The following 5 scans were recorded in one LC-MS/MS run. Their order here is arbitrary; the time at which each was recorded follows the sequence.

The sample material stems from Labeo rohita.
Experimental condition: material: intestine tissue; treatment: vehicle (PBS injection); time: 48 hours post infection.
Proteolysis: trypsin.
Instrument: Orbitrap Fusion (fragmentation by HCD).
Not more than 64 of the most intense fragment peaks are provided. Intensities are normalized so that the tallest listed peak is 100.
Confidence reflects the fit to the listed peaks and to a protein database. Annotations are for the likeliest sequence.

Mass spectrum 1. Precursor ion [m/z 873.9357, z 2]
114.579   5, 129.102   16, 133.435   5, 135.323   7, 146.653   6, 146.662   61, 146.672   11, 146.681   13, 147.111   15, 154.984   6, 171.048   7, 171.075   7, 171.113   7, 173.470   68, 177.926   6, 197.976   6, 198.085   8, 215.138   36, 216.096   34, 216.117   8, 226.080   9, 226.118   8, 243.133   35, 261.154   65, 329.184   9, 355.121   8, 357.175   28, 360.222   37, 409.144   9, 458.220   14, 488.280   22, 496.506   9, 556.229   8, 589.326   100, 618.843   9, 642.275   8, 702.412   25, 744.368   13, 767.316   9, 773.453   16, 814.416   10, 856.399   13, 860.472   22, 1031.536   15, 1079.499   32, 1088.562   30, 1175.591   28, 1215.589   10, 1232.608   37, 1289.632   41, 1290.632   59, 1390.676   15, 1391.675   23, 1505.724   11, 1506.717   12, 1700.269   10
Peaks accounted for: y1+ at 147.111, y2+ at 261.154, y3+ at 360.222, y4+ at 488.280, y5+ at 589.326, y6+ at 702.412, y7+ at 773.453, y8+ at 860.472, y10+ at 1031.536, y11+ at 1088.562, y12+ at 1175.591, y13+ at 1232.608, y14+ at 1289.632, y15+ at 1390.676, b2+ at 243.133, b3+ at 357.175, b4+ at 458.220, y1-H2O+ at 129.102, y13-NH3+ at 1215.589, b7-NH3+ at 642.275, a2+ at 215.138, a3+ at 329.184, int NT-H2O at 198.085, int NT at 216.096, y14+ iso1 at 1290.632, y15+ iso1 at 1391.675
Interpretation: LENTGGSGGNSAITQVNK
Probability correct: 0.99
Alternative assignments: none
Eluted at 34.1 min

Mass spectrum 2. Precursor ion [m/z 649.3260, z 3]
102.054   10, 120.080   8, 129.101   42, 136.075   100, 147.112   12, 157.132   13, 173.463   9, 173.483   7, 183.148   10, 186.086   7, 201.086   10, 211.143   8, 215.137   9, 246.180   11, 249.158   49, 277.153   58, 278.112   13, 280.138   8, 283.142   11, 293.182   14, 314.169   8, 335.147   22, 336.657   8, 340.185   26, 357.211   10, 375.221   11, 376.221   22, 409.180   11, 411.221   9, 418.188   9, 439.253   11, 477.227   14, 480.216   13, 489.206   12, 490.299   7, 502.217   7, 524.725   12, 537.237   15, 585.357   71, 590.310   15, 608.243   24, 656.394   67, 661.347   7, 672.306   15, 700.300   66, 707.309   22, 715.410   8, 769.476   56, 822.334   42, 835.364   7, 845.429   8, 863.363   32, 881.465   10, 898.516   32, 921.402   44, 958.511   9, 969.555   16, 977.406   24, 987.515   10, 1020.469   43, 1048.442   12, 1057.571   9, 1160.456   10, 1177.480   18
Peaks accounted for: y1+ at 147.112, y2+ at 246.180, y3+ at 375.221, y5+ at 585.357, y5++ at 293.182, y6+ at 656.394, y7+ at 769.476, y8+ at 898.516, y9+ at 969.555, b3+ at 280.138, b4+ at 409.180, b5+ at 480.216, b6+ at 537.237, b7+ at 700.300, b8+ at 863.363, b9+ at 977.406, b9++ at 489.206, b10+ at 1048.442, b10++ at 524.725, b11+ at 1177.480, y1-H2O+ at 129.101, y3-H2O+ at 357.211, b11-NH3+ at 1160.456, b13-H2O++ at 672.306, a8+ at 835.364, int PI-CO at 183.148, int NA at 186.086, int EA at 201.086, int PI at 211.143, int YN at 278.112, int AEI at 314.169, int PIE at 340.185, int EIAP at 411.221, int PIEV at 439.253, imm. E at 102.054, imm. Y at 136.075
Interpretation: AAHEAGYYNAEIAPIEVK
Probability correct: 0.99
Alternative assignments: none
Eluted at 56.1 min

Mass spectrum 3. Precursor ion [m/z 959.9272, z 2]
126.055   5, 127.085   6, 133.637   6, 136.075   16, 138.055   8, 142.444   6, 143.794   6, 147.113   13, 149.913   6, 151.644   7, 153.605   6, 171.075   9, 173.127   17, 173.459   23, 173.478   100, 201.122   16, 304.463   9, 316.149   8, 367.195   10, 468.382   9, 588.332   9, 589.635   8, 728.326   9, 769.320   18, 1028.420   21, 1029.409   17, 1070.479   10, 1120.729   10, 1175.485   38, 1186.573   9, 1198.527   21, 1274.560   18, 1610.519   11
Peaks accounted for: y1+ at 147.113, y3+ at 367.195, y6+ at 769.320, y8+ at 1028.420, y9+ at 1175.485, y10+ at 1274.560, b2+ at 201.122, b3+ at 316.149, a2+ at 173.127, imm. Y at 136.075
Interpretation: SLDSNQVFC(cam)VC(cam)NQGYK
Probability correct: 0.99
Alternative assignments: none
Eluted at 61.3 min

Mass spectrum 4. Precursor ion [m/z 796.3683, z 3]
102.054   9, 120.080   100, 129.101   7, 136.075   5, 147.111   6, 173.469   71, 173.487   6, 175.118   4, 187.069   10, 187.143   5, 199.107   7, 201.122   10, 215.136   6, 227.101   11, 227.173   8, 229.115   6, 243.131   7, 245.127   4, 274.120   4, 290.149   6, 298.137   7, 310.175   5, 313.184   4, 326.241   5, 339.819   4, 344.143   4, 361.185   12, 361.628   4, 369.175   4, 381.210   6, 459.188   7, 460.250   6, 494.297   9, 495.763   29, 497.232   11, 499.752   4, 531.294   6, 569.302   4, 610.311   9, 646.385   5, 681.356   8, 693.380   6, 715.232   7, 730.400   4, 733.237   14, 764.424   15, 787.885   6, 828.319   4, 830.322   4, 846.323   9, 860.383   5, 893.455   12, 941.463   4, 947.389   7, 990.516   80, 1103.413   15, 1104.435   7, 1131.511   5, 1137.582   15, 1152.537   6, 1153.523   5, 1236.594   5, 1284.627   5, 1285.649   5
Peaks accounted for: y1+ at 147.111, y2+ at 310.175, y3+ at 381.210, y4+ at 494.297, y6+ at 693.380, y7+ at 764.424, y8+ at 893.455, y9+ at 990.516, y9++ at 495.763, y10+ at 1137.582, y10++ at 569.302, b2+ at 274.120, b7+ at 733.237, b8+ at 846.323, b11+ at 1103.413, y1-H2O+ at 129.101, b7-H2O+ at 715.232, b8-H2O+ at 828.319, int GE at 187.069, int PE-CO at 199.107, int DI-CO at 201.122, int PE at 227.101, int DI at 229.115, int FP at 245.127, int PEA at 298.137, int AQI at 313.184, int DDI at 344.143, int PEAA at 369.175, int PEAAQ at 497.232, int PEAAQI at 610.311, imm. E at 102.054, imm. F at 120.080, imm. Y at 136.075
Interpretation: LC(cam)GGDDDIAGEFFPEAAQIAYK
Probability correct: 0.99
Alternative assignments: none
Eluted at 94.2 min

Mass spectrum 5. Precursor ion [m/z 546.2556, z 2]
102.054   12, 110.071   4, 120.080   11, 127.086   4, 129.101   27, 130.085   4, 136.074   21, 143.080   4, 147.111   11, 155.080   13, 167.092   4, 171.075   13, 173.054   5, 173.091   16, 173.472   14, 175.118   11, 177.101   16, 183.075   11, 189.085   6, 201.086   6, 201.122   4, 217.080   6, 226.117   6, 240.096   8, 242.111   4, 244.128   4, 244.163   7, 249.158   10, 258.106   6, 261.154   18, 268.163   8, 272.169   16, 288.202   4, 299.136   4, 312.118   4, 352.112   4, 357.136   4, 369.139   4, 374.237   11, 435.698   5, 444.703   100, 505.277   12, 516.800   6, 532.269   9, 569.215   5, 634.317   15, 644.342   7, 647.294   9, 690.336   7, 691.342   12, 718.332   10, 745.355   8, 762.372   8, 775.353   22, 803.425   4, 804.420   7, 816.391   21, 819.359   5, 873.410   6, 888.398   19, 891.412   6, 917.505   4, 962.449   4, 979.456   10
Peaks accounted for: y1+ at 147.111, y2+ at 261.154, y3+ at 374.237, y4+ at 505.277, y5+ at 634.317, y6+ at 762.372, y7+ at 891.412, y8+ at 962.449, b2+ at 201.086, y1-H2O+ at 129.101, y1-NH3+ at 130.085, y2-NH3+ at 244.128, y6-NH3+ at 745.355, y7-H2O+ at 873.410, b2-H2O+ at 183.075, b3-H2O+ at 312.118, b5-H2O+ at 569.215, a1+ at 102.054, a2+ at 173.091
Interpretation: EAEQEMLNK
Probability correct: 0.99
Alternative assignments: none
Eluted at 29.8 min